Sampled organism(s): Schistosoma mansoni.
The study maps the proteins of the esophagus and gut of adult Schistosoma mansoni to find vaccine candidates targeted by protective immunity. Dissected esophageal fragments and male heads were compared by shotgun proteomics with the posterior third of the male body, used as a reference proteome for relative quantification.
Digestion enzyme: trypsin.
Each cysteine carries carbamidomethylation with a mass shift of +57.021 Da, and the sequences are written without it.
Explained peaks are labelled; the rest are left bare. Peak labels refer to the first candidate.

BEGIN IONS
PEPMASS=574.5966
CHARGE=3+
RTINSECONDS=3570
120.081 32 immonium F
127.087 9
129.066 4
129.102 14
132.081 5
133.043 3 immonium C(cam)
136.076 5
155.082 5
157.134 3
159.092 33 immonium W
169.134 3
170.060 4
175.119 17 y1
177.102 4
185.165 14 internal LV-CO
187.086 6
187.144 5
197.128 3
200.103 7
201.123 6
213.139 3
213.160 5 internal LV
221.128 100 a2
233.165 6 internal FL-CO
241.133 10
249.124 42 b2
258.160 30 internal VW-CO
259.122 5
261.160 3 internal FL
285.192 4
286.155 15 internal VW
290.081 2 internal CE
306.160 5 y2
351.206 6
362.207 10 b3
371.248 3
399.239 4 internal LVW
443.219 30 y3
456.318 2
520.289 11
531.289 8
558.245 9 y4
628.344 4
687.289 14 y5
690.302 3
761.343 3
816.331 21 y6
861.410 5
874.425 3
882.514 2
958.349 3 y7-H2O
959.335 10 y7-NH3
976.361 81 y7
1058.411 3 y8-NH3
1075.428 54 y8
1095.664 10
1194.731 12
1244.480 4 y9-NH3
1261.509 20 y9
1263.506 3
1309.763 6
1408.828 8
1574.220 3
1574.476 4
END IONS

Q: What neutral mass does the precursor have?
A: That works out to 1720.768 Da: (m/z − 1.00728) × 3.

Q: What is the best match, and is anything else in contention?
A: TFLVWVCEEDHMR (confident)

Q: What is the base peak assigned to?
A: The ion a2 gives the peak at m/z 221.128; it corresponds to the first 2 residues (TF), charge 1+, minus CO.

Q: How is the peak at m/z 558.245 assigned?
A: The ion observed at m/z 558.245 is y4. It represents the last 4 residues (DHMR), charge 1+.

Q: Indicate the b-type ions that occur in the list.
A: b2 and b3.